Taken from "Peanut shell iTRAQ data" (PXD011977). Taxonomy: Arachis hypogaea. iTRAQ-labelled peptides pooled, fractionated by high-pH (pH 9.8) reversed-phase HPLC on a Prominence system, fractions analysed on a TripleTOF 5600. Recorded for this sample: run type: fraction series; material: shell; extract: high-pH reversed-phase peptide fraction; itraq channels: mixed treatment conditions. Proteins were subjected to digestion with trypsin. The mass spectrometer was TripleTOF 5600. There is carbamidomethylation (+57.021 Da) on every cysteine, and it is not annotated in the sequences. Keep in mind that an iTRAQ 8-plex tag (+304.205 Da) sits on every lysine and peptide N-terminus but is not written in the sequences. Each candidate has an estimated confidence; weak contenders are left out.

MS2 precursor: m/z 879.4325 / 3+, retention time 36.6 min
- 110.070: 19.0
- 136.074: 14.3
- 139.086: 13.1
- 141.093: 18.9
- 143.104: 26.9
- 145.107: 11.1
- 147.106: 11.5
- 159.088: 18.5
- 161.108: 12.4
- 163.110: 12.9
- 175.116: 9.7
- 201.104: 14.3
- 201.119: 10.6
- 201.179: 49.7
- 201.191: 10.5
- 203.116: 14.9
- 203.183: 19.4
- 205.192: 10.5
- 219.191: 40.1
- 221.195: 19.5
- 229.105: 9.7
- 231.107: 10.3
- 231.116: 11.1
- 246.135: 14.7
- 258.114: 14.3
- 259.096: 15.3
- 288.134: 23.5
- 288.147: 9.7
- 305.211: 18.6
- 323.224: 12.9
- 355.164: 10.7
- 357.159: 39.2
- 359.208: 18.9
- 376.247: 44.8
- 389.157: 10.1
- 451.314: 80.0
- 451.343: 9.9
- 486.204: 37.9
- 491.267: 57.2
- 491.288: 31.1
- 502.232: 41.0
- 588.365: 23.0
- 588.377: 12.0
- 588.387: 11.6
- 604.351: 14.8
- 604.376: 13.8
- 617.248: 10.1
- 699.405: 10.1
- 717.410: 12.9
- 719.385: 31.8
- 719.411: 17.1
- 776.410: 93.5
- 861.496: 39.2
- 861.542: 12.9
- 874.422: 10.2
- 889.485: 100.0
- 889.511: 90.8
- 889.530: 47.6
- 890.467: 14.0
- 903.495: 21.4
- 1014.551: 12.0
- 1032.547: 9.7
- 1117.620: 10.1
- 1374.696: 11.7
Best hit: ADIDGLPMQEMVEWEHK (near certain)
Modified residues: only the fixed ones
Calculated mass: 2635.3236 Da
Intensity explained: 44%
Bond coverage: 12 of 16
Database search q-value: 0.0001
Neutral mass: 2635.276 Da
Marked peaks:
imm(H)	110.070
whole tag	305.211
internal PMQ	357.159
y3 2+	359.208
b1	376.247
y1	451.314
b2	491.267
y2	588.377
b3	604.351
y3-H2O	699.405
y3	717.410
b4	719.385
b5	776.410
a6	861.496
y11 2+	874.422
b6	889.485
y4	903.495
y5-H2O	1014.551
y5	1032.547
b10	1374.696